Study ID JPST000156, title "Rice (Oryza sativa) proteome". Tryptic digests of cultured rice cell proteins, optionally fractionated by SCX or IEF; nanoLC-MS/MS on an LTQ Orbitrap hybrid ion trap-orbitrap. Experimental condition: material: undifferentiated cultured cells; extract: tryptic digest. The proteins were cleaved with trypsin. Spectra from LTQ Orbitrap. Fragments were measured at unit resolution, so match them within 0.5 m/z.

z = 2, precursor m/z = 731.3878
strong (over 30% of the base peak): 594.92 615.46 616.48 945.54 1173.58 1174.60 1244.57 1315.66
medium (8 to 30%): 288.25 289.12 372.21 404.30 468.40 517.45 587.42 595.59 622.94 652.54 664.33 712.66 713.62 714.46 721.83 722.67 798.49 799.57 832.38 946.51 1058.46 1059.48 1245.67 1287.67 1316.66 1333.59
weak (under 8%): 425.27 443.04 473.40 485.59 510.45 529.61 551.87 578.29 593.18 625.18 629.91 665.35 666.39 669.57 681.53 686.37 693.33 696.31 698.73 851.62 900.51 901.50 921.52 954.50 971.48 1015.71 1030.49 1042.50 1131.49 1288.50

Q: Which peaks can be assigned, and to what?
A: 404.30 = y4; 517.45 = y5; 587.42 = b11(2+); 594.92 = y11(2+); 622.94 = b12(2+); 652.54 = y12(2+); 664.33 = b6; 665.35 = b6 13C; 722.67 = precursor-H2O(2+); 798.49 = y8; 799.57 = y8 13C; 832.38 = b8; 945.54 = b9; 946.51 = b9 13C; 954.50 = y9; 1030.49 = a10; 1058.46 = b10; 1059.48 = b10 13C; 1173.58 = b11; 1174.60 = b11 13C; 1244.57 = b12; 1245.67 = b12 13C; 1287.67 = a13; 1315.66 = b13; 1316.66 = b13 13C

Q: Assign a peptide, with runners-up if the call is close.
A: ASDSFRPALIDAAK
Probability correct: 0.99
Runners-up: n/a

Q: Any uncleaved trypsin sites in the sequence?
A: There are none.

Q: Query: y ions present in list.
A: y4, y5, y8, y9, y11 and y12.

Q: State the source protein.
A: 26S proteasome non-ATPase regulatory subunit 10, putative, expressed (LOC_Os03g55110, Q9AUW0), residues 234 to 247.

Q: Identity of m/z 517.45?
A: m/z 517.45 = y5; the last 5 residues (IDAAK), charge 1+.